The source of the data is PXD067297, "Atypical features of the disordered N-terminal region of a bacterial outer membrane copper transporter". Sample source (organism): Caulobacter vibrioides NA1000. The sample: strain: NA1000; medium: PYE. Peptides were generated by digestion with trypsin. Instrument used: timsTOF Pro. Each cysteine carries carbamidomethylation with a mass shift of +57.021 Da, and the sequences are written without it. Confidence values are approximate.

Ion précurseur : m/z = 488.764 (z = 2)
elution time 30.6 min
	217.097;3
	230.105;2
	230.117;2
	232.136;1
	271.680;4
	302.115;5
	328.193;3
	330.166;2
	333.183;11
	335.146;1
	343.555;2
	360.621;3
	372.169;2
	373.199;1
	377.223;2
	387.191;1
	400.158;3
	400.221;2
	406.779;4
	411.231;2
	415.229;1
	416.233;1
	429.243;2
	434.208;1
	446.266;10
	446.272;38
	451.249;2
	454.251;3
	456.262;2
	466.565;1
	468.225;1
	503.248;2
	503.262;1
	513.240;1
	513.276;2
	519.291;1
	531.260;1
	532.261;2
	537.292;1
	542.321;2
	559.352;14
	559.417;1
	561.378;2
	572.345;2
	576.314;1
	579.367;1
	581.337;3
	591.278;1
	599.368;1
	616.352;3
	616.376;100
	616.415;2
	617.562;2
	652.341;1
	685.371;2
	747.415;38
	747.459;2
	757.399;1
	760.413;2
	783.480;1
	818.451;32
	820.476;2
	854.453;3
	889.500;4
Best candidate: SAAMGLLTGR
Reliability: 0.99
PTMs: none | Formula: C40H73N13O13S | Calculated monoisotopic mass: 975.5172 Da | Matched intensity: 71% | Backbone bonds with an ion: 8 of 9 | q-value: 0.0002 | Cleavage: one end was not made by the enzyme
Interpreted peaks: 230.117 b3; 232.136 y2; 333.183 y3; 400.158 b5-H2O; 429.243 y4-NH3; 446.272 y4; 503.262 a6; 513.240 b6-H2O; 531.260 b6; 542.321 y5-NH3; 559.352 y5; 616.376 y6; 747.415 y7; 818.451 y8; 889.500 y9